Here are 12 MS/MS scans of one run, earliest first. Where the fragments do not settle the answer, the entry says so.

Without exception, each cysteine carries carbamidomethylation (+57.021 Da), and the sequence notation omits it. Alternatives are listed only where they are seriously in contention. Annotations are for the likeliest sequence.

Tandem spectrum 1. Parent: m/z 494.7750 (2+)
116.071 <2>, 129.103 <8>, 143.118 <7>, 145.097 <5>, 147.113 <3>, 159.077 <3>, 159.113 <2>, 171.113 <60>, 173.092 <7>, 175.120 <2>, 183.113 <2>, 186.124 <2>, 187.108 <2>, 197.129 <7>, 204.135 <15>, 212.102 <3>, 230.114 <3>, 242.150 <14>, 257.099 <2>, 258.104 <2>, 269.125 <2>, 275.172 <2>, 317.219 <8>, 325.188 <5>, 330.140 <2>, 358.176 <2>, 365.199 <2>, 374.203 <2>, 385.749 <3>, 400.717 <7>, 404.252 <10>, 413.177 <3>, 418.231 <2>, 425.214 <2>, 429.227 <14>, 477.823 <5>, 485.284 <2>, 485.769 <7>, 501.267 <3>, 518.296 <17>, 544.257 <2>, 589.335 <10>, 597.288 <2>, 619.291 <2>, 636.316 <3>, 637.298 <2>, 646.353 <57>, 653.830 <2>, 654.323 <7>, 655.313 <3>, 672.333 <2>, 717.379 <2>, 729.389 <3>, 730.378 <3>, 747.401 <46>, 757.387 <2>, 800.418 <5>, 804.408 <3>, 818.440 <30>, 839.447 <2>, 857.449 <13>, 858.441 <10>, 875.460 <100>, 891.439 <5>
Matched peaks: {"y1 +K": 147.113, "y2 +G": 204.135, "y3 +L": 317.219, "y4 +S": 404.252, "y5 +N": 518.296, "y6 +A": 589.335, "y7 +G": 646.353, "y8 +T": 747.401, "y8^2": 374.203, "y9 +A": 818.440, "y10 +G": 875.460, "b2 +IG": 171.113, "b3 +A": 242.150, "b8": 672.333, "y1-H2O": 129.103, "y2-H2O": 186.124, "y2-NH3": 187.108, "y5-NH3": 501.267, "y8-H2O": 729.389, "y8-NH3": 730.378, "y8-H2O^2": 365.199, "y9-H2O^2": 400.717, "y10-H2O": 857.449, "y10-NH3": 858.441, "y10-H2O^2": 429.227, "b4-H2O": 325.188, "b8-H2O": 654.323, "a2": 143.118, "precursor-H2O^2": 485.769, "internal AT-CO": 145.097, "internal TG": 159.077, "internal AT": 173.092, "internal GAT-H2O": 212.102, "internal GAT": 230.114, "internal GANS": 330.140}
Plausible peptides:
- IGATGANSLGK, high

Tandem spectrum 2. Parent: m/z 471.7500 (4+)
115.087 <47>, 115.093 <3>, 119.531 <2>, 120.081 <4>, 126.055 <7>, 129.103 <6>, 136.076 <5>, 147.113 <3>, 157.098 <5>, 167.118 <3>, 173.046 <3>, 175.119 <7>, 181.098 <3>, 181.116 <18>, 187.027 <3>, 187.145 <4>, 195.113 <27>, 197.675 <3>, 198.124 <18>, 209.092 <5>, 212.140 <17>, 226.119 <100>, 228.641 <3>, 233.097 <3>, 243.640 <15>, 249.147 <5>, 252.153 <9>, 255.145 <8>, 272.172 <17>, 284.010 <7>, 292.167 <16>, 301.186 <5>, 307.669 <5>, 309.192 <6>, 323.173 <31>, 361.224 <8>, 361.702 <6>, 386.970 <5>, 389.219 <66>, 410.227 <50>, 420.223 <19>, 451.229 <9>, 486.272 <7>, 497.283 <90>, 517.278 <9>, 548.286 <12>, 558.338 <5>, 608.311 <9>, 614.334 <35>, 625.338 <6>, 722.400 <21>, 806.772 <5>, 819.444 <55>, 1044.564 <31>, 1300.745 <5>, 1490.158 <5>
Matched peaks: {"y1 +R": 175.119, "y2 +P": 272.172, "y4 +PQ": 497.283, "y4^2": 249.147, "y5 +Q": 625.338, "y6 +P": 722.400, "y6^2": 361.702, "y7 +P": 819.444, "y7^2": 410.227, "y9 +PQ": 1044.564, "b2 +PP": 195.113, "b3 +P": 292.167, "b4 +P": 389.219, "b5 +P": 486.272, "b6 +Q": 614.334, "y2-NH3": 255.145, "y5-NH3": 608.311, "a2": 167.118, "a4": 361.224, "internal PQ-CO": 198.124, "internal PQ": 226.119, "internal PPQ": 323.173, "internal PPPQ": 420.223, "internal QPPQ": 451.229, "internal PPPPQ": 517.278, "internal PQPPQ": 548.286}
Plausible peptides:
- PPPPPQPQ[Deamidated]PQPPQPQPR, low
- PPPPPQPQPQ[Deamidated]PPQPQPR, very low
- PPPPPQPQPQPPQPQPR picked at isotope +1, very low

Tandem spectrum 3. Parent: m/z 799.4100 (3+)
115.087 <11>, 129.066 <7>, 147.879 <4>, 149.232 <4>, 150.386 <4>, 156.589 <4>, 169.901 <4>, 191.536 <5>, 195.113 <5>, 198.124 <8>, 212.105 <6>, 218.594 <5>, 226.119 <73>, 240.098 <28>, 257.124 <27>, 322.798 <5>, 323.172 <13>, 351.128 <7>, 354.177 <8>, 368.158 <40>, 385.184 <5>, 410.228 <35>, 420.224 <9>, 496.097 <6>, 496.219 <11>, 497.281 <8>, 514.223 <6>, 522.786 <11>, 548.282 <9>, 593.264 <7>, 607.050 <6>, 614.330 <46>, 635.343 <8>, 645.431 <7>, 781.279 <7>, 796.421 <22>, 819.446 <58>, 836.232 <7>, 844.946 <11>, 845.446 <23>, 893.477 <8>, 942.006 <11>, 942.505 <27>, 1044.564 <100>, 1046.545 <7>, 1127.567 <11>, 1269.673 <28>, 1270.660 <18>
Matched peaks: {"y4": 497.281, "y7 +PPQ": 819.446, "y7^2": 410.228, "y9 +PQ": 1044.564, "y9^2": 522.786, "y11 +PQ": 1269.673, "y11^2": 635.343, "y14^2 +PPQ": 796.421, "y15^2 +P": 844.946, "y16^2 +P": 893.477, "y17^2 +P": 942.006, "b2 +QQ": 257.124, "b3 +Q": 385.184, "b4 +Q[Deamidated]": 514.223, "b10": 1127.567, "b2-NH3": 240.098, "b3-NH3": 368.158, "b4-H2O": 496.219, "b5-H2O": 593.264, "internal PP": 195.113, "internal PQ-CO": 198.124, "internal PQ": 226.119, "internal PPQ": 323.172, "internal QPQ": 354.177, "internal PPPQ": 420.224, "internal PPQPQ": 548.282, "internal PPPPPQ": 614.330}
Plausible peptides:
- QQQQ[Deamidated]PPPPPQPQPQPPQPQPR, fairly high
- QQQ[Deamidated]QPPPPPQPQPQPPQPQPR, very low

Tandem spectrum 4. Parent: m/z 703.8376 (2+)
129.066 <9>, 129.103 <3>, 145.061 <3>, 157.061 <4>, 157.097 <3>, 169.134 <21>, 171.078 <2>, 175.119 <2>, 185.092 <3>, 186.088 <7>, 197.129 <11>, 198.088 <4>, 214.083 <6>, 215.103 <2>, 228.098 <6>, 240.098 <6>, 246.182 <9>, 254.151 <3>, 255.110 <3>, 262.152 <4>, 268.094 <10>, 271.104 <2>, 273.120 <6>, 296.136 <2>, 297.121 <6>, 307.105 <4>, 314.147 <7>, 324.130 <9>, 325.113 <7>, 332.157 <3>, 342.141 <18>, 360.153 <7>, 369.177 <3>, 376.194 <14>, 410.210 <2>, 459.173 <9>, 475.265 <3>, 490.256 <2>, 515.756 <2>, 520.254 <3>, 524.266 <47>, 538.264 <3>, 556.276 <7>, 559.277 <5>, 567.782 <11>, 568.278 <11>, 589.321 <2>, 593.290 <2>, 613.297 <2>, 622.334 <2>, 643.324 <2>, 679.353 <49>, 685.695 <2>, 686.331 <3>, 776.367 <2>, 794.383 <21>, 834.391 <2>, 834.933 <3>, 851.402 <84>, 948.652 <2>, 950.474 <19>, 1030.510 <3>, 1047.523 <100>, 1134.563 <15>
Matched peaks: {"y1 +R": 175.119, "y2 +S": 262.152, "y3 +N": 376.194, "y4 +V": 475.265, "y5 +F": 622.334, "y6 +G": 679.353, "y7 +N[Deamidated]": 794.383, "y8 +G": 851.402, "y9 +V": 950.474, "y10 +P": 1047.523, "y10^2": 524.266, "y11 +S": 1134.563, "y11^2": 567.782, "b2 +GA": 129.066, "b3 +G": 186.088, "b4 +S": 273.120, "b5 +S": 360.153, "b7 +PV": 556.276, "b8 +G": 613.297, "y7-H2O": 776.367, "y10-NH3": 1030.510, "y10-NH3^2": 515.756, "b4-H2O": 255.110, "b5-H2O": 342.141, "b7-H2O": 538.264, "a5": 332.157, "internal VG-CO": 129.103, "internal GS": 145.061, "internal VG": 157.097, "internal PV-CO": 169.134, "internal SP": 185.092, "internal PV": 197.129, "internal PVG": 254.151, "internal PVGN[Deamidated]": 369.177}
Plausible peptides:
- GAGSSPVGN[Deamidated]GFVNSR, high

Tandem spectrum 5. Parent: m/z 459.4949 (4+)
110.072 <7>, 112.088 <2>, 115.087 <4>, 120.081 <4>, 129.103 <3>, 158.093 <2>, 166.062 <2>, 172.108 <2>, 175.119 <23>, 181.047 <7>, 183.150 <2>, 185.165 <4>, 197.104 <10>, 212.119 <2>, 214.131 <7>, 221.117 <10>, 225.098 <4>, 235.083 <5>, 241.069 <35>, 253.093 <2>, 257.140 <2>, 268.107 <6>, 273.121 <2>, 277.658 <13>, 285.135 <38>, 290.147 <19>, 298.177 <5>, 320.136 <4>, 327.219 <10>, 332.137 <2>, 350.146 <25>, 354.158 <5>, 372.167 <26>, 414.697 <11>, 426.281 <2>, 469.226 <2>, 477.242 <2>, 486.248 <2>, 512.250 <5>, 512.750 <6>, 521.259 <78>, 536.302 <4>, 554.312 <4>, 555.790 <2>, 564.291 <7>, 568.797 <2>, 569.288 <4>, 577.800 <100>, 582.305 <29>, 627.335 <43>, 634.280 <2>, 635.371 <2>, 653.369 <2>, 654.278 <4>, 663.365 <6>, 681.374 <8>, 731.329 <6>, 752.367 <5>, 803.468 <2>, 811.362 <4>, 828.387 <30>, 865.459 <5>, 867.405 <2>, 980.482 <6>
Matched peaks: {"y1 +R": 175.119, "y2 +D": 290.147, "y5 +NTE": 634.280, "y6 +P": 731.329, "y7 +P": 828.387, "y7^2": 414.697, "y9^2 +GR": 521.259, "y10^2 +L": 577.800, "y11^2 +V": 627.335, "b2 +FH": 285.135, "b3 +S": 372.167, "b5 +PI": 582.305, "b6 +V": 681.374, "y1-NH3": 158.093, "y2-NH3": 273.121, "y7-NH3": 811.362, "y9-H2O^2": 512.250, "y9-NH3^2": 512.750, "y10-H2O^2": 568.797, "y10-NH3^2": 569.288, "b3-H2O": 354.158, "b5-H2O": 564.291, "b6-H2O": 663.365, "a2": 257.140, "a5": 554.312, "internal HS-CO": 197.104, "internal GR": 214.131, "internal HS": 225.098, "internal SPI": 298.177, "internal VLGR": 426.281, "internal PPNTED": 654.278, "immonium H": 110.072, "immonium R-NH3": 112.088, "immonium F": 120.081}
Plausible peptides:
- FHSPIVLGRPPNTEDR, high

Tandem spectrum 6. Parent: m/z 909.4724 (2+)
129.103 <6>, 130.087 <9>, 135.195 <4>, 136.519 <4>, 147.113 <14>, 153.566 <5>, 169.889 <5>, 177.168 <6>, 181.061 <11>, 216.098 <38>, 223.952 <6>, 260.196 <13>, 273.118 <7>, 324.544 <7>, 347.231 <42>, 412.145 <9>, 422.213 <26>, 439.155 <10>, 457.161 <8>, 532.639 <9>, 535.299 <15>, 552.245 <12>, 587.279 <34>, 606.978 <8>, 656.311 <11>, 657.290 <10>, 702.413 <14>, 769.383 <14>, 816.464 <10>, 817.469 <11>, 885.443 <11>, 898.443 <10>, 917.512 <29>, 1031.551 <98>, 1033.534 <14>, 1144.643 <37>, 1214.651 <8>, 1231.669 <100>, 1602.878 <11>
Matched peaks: {"y1 +K": 147.113, "y2 +I": 260.196, "y3 +S": 347.231, "y6 +QNI": 702.413, "y7 +N": 816.464, "y8 +T": 917.512, "y9 +N": 1031.551, "y10 +I": 1144.643, "y11 +S": 1231.669, "b2 +SQ": 216.098, "b3 +G": 273.118, "b6 +SNL": 587.279, "y1-H2O": 129.103, "y1-NH3": 130.087, "y11-NH3": 1214.651, "b5-NH3": 457.161, "b7-H2O": 656.311, "b7-NH3": 657.290, "b8-H2O": 769.383}
Plausible peptides:
- SQGSNLSINTNQNISIK, high

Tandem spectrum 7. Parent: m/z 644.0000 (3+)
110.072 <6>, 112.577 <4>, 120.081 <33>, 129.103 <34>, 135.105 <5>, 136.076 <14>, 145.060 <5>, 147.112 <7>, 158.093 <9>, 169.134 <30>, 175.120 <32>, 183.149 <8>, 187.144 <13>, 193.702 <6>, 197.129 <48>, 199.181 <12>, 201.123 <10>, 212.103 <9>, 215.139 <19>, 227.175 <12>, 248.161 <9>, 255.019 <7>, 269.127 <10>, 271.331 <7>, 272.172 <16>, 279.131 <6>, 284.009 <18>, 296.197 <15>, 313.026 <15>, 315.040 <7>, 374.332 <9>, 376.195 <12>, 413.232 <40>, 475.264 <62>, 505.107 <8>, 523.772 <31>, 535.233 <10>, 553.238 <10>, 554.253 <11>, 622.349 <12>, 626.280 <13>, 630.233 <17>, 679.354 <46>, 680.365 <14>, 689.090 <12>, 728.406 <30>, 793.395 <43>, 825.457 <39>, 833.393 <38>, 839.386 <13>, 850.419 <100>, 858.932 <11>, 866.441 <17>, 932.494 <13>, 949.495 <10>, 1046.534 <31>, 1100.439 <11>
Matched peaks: {"y1 +R": 175.120, "y3 +NS": 376.195, "y4 +V": 475.264, "y6 +GF": 679.354, "y7 +N": 793.395, "y8 +G": 850.419, "y9 +V": 949.495, "y10 +P": 1046.534, "y10^2": 523.772, "b2 +LT": 215.139, "y1-NH3": 158.093, "y8-NH3": 833.393, "b2-H2O": 197.129, "b3-H2O": 296.197, "b10-H2O": 866.441, "a2": 187.144, "internal GS": 145.060, "internal TV": 201.123, "internal PN": 212.103, "internal PNG": 269.127, "immonium F": 120.081}
Plausible peptides:
- LTVPNGAGSSPVGNGFVNSR, fairly high

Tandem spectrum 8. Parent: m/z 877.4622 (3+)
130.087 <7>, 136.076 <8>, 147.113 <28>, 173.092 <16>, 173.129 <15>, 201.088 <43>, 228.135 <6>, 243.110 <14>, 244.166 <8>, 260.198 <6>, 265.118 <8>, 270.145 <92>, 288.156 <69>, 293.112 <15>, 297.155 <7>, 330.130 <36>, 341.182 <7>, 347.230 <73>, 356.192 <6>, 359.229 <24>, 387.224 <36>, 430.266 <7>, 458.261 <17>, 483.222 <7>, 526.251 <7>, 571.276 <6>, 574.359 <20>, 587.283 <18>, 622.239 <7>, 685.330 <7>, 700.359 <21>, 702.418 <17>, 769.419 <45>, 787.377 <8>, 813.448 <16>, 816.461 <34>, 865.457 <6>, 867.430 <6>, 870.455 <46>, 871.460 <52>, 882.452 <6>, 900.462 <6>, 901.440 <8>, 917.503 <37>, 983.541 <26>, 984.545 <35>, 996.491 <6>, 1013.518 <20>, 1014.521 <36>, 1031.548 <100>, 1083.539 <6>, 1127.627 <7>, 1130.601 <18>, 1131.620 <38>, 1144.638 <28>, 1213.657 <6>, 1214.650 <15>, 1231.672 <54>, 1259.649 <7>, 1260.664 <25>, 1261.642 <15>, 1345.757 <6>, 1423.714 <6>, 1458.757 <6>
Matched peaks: {"y1 +K": 147.113, "y2 +I": 260.198, "y3 +S": 347.230, "y5 +NI": 574.359, "y6 +Q": 702.418, "y7 +N": 816.461, "y8 +T": 917.503, "y9 +N": 1031.548, "y10 +I": 1144.638, "y11 +S": 1231.672, "b3 +SSL": 288.156, "b4 +V": 387.224, "b5 +A": 458.261, "b8 +GGQ": 700.359, "b9 +L": 813.448, "y1-NH3": 130.087, "y9-NH3": 1014.521, "y11-H2O": 1213.657, "y11-NH3": 1214.650, "b3-H2O": 270.145, "a4": 359.229, "a5": 430.266, "precursor-H2O^3": 871.460, "internal NL": 228.135, "internal NQ": 243.110, "internal QNI": 356.192}
Plausible peptides:
- SSLVAGGQLSQGSNLSINTNQNISIK, high

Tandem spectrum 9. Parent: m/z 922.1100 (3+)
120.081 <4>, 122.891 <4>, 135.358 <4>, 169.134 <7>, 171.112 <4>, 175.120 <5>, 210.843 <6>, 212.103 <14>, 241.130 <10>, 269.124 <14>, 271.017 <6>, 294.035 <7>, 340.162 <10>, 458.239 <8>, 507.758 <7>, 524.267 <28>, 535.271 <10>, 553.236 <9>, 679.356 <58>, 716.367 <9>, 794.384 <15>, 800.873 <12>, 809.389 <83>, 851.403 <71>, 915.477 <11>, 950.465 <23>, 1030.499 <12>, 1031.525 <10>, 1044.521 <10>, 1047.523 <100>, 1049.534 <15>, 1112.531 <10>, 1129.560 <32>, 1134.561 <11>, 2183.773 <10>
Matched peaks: {"y1 +R": 175.120, "y6": 679.356, "y7 +N[Deamidated]": 794.384, "y8 +G": 851.403, "y9 +V": 950.465, "y10 +P": 1047.523, "y10^2": 524.267, "y11 +S": 1134.561, "y17^2": 809.389, "y4-NH3": 458.239, "y17-NH3^2": 800.873, "b11-H2O": 1030.499, "b12-H2O": 1129.560, "internal PN": 212.103, "internal PNG": 269.124, "internal PNGA": 340.162, "immonium F": 120.081}
Plausible peptides:
- AGGMLSTTDLTVPNGAGSSPVGN[Deamidated]GFVNSR, fairly high

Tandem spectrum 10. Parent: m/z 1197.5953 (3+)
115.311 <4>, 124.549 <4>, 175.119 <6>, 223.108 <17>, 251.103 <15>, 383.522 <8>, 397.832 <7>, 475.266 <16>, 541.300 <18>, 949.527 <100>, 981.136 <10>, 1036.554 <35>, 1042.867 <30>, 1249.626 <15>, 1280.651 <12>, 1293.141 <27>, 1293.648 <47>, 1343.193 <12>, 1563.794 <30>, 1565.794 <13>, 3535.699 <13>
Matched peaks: {"y1 +R": 175.119, "y8": 949.527, "y8^2": 475.266, "y9 +S": 1036.554, "y24^2": 1249.626, "y25^2 +S": 1293.141, "b2 +SY": 251.103, "a2": 223.108, "internal PQTTL": 541.300, "y25^2 iso1": 1293.648}
Plausible peptides:
- SYTNPGSSLVSPSLAASSTLTDSSMLSPPQTTLHR, low

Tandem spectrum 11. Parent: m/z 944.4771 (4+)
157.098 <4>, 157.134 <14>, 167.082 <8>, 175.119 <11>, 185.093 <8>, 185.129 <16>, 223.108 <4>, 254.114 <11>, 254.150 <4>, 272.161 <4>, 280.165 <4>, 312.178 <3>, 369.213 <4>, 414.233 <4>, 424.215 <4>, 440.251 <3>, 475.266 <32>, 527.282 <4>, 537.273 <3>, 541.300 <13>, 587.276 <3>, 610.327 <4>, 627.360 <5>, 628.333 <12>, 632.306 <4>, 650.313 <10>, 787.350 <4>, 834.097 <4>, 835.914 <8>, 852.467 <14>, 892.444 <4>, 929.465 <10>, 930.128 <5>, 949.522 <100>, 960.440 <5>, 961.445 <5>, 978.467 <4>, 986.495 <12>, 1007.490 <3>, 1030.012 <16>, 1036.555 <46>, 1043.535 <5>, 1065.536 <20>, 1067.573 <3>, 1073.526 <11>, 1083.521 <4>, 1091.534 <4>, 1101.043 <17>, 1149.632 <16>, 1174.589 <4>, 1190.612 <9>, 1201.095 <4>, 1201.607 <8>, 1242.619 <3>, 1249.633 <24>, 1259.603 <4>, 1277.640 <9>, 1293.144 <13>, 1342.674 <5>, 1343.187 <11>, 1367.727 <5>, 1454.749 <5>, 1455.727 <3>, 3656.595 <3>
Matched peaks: {"y1 +R": 175.119, "y2 +H": 312.178, "y5 +TTL": 627.360, "y7 +PQ": 852.467, "y8 +P": 949.522, "y8^2": 475.266, "y9 +S": 1036.555, "y10 +L": 1149.632, "y12 +SM": 1367.727, "y13 +S": 1454.749, "y15^2 +TD": 835.914, "y16^2 +L": 892.444, "y18^2 +ST": 986.495, "y19^2 +S": 1030.012, "y20^2 +A": 1065.536, "y21^2 +A": 1101.043, "y23^2 +SL": 1201.095, "y24^2 +P": 1249.633, "y25^2 +S": 1293.144, "y26^2 +V": 1342.674, "b2 +AL": 185.129, "b3 +S": 272.161, "b6 +YTN": 650.313, "b10": 978.467, "b11 +L": 1091.534, "b12 +V": 1190.612, "b13 +S": 1277.640, "y5-NH3": 610.327, "y6-H2O^2": 369.213, "b3-H2O": 254.150, "b6-H2O": 632.306, "b8-NH3": 787.350, "b10-H2O": 960.440, "b10-NH3": 961.445, "b11-H2O": 1073.526, "b13-H2O": 1259.603, "a2": 157.134, "internal SP-CO": 157.098, "internal SP-H2O": 167.082, "internal SP": 185.093, "internal PSLAA": 440.251, "internal PSLAAS": 527.282, "internal PQTTL": 541.300, "y23^2 iso1": 1201.607, "y26^2 iso1": 1343.187}
Plausible peptides:
- ALSYTNPGSSLVSPSLAASSTLTDSSMLSPPQTTLHR, high

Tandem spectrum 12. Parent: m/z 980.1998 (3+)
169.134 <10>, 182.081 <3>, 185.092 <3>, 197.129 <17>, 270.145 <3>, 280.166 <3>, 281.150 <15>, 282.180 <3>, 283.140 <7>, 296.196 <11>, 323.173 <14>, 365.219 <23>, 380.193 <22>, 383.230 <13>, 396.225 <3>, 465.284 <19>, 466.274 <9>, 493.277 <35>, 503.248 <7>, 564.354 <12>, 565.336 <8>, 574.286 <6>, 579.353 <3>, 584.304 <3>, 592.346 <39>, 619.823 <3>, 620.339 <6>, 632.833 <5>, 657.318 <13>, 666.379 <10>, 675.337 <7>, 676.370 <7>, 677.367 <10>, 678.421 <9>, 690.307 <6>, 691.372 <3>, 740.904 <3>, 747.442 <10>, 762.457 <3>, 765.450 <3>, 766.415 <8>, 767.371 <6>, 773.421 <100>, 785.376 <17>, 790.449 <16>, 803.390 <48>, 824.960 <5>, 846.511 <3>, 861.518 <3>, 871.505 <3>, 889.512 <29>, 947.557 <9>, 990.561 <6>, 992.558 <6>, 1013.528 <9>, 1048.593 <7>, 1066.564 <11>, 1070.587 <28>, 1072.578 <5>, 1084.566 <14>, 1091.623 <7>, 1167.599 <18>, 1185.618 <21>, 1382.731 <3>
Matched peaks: {"y1 +Y": 182.081, "y2 +V": 281.150, "y6": 676.370, "y7 +P": 773.421, "y10 +PSL": 1070.587, "b5": 503.248, "b6 +A": 574.286, "b7 +T": 675.337, "b8 +Q": 803.390, "b10 +PL": 1013.528, "b11 +A": 1084.566, "b12 +T": 1185.618, "b3-H2O": 270.145, "b7-H2O": 657.318, "b8-H2O": 785.376, "b11-H2O": 1066.564, "b12-H2O": 1167.599, "internal PV-CO": 169.134, "internal PS": 185.092, "internal PV": 197.129, "internal PLA": 282.180, "internal PQG": 283.140, "internal PVV": 296.196, "internal PPQ": 323.173, "internal PPQG": 380.193, "internal PLAT": 383.230, "internal PQGL": 396.225, "internal PPQGL": 493.277, "internal PLATPV": 579.353, "internal PPQGLV": 592.346, "internal PSLPPQ": 620.339}
Plausible peptides:
- ISSSQATQPLATPVVSVTTPSLPPQGLVY, fairly high

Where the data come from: Organism(s): Homo sapiens. Fragmented using HCD.